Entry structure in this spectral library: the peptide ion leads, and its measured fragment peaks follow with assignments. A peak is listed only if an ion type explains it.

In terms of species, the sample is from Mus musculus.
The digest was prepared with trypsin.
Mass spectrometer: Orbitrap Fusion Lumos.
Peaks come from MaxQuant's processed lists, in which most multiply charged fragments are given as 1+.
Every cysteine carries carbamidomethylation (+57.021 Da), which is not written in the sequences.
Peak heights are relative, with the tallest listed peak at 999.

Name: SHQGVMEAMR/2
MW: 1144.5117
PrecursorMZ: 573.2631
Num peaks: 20
175.119 44 y1
197.103 38 a2
207.087 10 b2-H2O
225.098 420 b2
335.145 18 b3-H2O
353.156 119 b3
377.196 29 y3
410.177 17 b4
481.252 15 a5
506.239 16 y4
509.246 37 b5
637.278 118 y5
736.346 35 y6
793.368 442 y7
840.366 11 b8
903.414 38 y8-H2O
904.401 120 y8-NH3
921.426 690 y8
1058.485 146 y9
1145.512 999 prec
Certainty: 99%